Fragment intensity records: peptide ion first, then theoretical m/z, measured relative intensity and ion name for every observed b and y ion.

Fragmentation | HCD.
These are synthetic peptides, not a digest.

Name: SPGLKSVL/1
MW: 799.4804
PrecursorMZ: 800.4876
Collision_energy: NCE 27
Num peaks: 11
185.092 5 b2
231.170 1 y2
242.114 32 b3
355.198 66 b4
446.297 54 y4
483.293 70 b5
559.381 10 y5
570.325 53 b6
616.403 20 y6
669.393 100 b7
713.456 12 y7

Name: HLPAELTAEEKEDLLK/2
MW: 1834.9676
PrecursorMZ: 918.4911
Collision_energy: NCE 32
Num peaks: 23
147.113 3 y1
251.150 100 b2
260.197 3 y2
373.281 2 y3
419.240 1 b4
488.308 2 y4
548.283 2 b5
617.350 2 y5
661.367 2 b6
709.375 2 y12++
744.893 2 y13++
745.445 4 y6
793.420 27 y14++
849.962 5 y15++
874.488 4 y7
1003.531 3 y8
1074.568 4 y9
1091.537 1 b10
1175.615 6 y10
1288.699 4 y11
1417.742 2 y12
1488.779 2 y13
1585.832 59 y14

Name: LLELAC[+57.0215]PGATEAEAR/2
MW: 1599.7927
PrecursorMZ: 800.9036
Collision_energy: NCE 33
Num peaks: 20
175.119 4 y1
227.175 27 b2
246.156 8 y2
356.218 30 b3
375.199 1 y3
446.236 4 y4
451.222 5 y9++
469.302 6 b4
531.238 7 y10++
540.339 5 b5
575.278 2 y5
676.326 6 y6
700.370 2 b6
747.363 3 y7
804.385 9 y8
901.437 100 y9
1061.468 44 y10
1132.505 34 y11
1245.589 12 y12
1374.632 7 y13

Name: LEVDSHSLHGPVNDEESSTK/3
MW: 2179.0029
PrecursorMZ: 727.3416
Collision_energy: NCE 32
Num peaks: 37
147.113 26 y1
243.134 100 b2
248.160 18 y2
335.193 11 y3
422.225 23 y4
509.751 5 b9++
538.262 5 b10++
544.261 4 b5
551.267 16 y5
553.254 12 y10++
581.765 7 y11++
650.294 13 y12++
680.310 19 y6
681.320 9 b6
750.352 19 y14++
750.857 11 b14++
768.352 11 b7
795.337 12 y7
815.379 8 b15++
818.882 17 y15++
862.398 32 y16++
879.900 3 b16++
881.436 6 b8
909.380 36 y8
919.911 41 y17++
923.416 3 b17++
969.445 57 y18++
1008.448 9 y9
1018.495 5 b9
1033.967 27 y19++
1075.517 3 b10
1105.501 24 y10
1162.522 47 y11
1299.581 20 y12
1412.665 6 y13
1499.697 7 y14
1500.708 5 b14

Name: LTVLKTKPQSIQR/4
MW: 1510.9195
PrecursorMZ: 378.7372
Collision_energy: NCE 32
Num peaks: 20
175.119 16 y1
215.139 4 b2
303.178 13 y2
314.207 2 b3
362.552 2 y9+++
364.706 21 y6++
400.247 10 y10+++
416.262 6 y3
428.754 15 y7++
433.270 5 y11+++
466.952 11 y12+++
479.277 15 y8++
503.294 20 y4
543.325 42 y9++
599.867 38 y10++
631.352 9 y5
649.401 1 y11++
728.405 100 y6
856.500 11 y7
957.548 24 y8

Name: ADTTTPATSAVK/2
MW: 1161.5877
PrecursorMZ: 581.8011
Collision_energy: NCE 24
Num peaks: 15
147.113 3 y1
187.071 8 b2
288.119 12 b3
337.198 3 y7++
387.721 3 y8++
389.167 4 b4
404.250 2 y4
488.769 8 y10++
490.214 11 b5
505.298 2 y5
576.335 2 y6
673.388 100 y7
774.436 29 y8
875.483 16 y9
976.531 7 y10

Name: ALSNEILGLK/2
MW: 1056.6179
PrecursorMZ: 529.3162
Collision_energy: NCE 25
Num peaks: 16
147.113 6 y1
185.128 37 b2
260.197 1 y2
272.160 7 b3
317.218 11 y3
386.203 2 b4
430.302 9 y4
437.256 10 y8++
493.798 18 y9++
515.246 2 b5
543.386 10 y5
672.429 14 y6
786.472 17 y7
873.504 100 y8
911.520 1 b9
986.588 1 y9

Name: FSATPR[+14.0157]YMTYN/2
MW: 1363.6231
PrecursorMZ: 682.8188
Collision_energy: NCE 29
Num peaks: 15
133.061 46 y1
235.108 32 b2
296.124 35 y2
306.145 7 b3
397.172 4 y3
407.193 14 b4
535.260 16 b9++
837.425 4 b7
958.445 100 y7
968.466 23 b8
1059.493 29 y8
1069.514 59 b9
1130.530 42 y9
1217.562 22 y10
1232.577 42 b10

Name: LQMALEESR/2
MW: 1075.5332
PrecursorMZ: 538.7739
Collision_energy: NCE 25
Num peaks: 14
175.119 1 y1
242.150 60 b2
262.151 4 y2
373.190 9 b3
391.194 5 y3
418.203 2 y7++
444.228 5 b4
482.232 9 y8++
520.236 13 y4
557.312 2 b5
633.320 18 y5
704.357 30 y6
835.398 100 y7
963.456 3 y8

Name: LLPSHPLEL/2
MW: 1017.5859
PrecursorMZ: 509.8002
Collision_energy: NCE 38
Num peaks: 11
132.102 46 y1
227.175 46 b2
261.145 18 y2
374.229 9 y3
396.716 10 y7++
471.281 100 y4
608.340 23 y5
645.372 3 b6
695.372 14 y6
792.425 85 y7
905.509 5 y8

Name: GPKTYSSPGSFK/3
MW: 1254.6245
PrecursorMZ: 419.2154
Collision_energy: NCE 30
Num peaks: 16
147.113 15 y1
155.081 15 b2
268.147 77 y5++
283.176 9 b3
294.181 15 y2
311.663 3 y6++
381.213 14 y3
384.224 9 b4
438.235 51 y4
487.235 2 y9++
535.287 100 y5
547.287 13 b5
622.320 11 y6
634.320 16 b6
709.352 4 y7
721.352 13 b7

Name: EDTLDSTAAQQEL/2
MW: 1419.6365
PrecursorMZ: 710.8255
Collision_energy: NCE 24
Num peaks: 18
132.102 78 y1
245.077 26 b2
261.145 55 y2
346.124 54 b3
389.203 100 y3
459.209 20 b4
517.262 49 y4
574.235 68 b5
588.299 77 y5
659.336 34 y6
760.384 29 y7
762.315 28 b7
833.352 46 b8
847.416 26 y8
904.389 49 b9
1032.448 49 b10
1160.507 40 b11
1176.574 22 y11

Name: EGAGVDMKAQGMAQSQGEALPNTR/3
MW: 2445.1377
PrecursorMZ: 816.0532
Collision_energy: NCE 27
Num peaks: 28
175.119 6 y1
187.071 6 b2
244.135 4 y4++
258.108 6 b3
315.130 6 b4
414.198 10 b5
487.262 100 y4
600.346 30 y5
623.781 4 b13++
671.383 39 y6
687.811 5 b14++
794.381 4 y15++
800.426 15 y7
857.448 95 y8
888.388 4 b18++
893.947 5 y17++
923.907 4 b19++
959.467 5 y18++
985.506 21 y9
987.456 7 b10
1016.981 13 y19++
1066.515 4 y20++
1072.538 42 y10
1130.544 5 y22++
1175.518 7 b12
1200.597 8 y11
1246.555 10 b13
1271.634 6 y12

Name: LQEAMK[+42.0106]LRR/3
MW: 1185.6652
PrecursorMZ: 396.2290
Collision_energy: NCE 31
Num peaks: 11
175.119 20 y1
242.150 7 b2
307.708 4 y4++
373.229 11 y5++
408.747 48 y6++
444.304 2 y3
473.269 100 y7++
537.298 62 y8++
614.410 2 y4
745.450 2 y5
816.487 2 y6